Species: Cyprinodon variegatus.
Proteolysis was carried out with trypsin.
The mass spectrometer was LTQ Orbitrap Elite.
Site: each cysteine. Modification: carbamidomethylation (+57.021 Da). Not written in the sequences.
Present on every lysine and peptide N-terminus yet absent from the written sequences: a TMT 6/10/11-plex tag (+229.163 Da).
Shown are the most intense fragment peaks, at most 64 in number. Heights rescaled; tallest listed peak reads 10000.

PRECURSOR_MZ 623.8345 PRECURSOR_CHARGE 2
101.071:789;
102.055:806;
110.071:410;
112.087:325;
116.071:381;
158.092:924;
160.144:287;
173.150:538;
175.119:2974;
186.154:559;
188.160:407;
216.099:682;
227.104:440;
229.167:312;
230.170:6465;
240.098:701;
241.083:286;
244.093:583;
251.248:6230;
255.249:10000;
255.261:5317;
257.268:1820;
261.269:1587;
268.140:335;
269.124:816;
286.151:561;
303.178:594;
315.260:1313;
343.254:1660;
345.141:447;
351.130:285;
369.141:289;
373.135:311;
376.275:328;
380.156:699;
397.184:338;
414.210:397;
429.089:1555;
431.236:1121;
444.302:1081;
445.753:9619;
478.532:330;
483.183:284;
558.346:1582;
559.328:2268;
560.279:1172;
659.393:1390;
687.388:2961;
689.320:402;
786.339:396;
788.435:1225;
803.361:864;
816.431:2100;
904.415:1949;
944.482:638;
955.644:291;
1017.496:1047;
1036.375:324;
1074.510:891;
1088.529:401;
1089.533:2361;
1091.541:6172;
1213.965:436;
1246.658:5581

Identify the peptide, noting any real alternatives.
LTNEEQQR
ID confidence: high

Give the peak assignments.
immonium Q (101.07) | immonium E (102.06) | immonium R-NH3 (112.09) | y1-NH3 (158.09) | y1 (175.12) | tag ion (230.17) | y2-NH3 (286.15) | y2 (303.18) | a1 (315.26) | b1 (343.25) | internal TNE (345.14) | internal NEE (373.14) | y3-NH3 (414.21) | y3 (431.24) | b2 (444.30) | b3 (558.35) | y4 (560.28) | a4 (659.39) | b4 (687.39) | y5 (689.32) | y6-NH3 (786.34) | a5 (788.44) | y6 (803.36) | b5 (816.43) | y7 (904.42) | b6 (944.48) | prec (1246.66)

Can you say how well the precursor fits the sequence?
The calculated value is m/z 623.8331, and the resulting error is +2.3 ppm.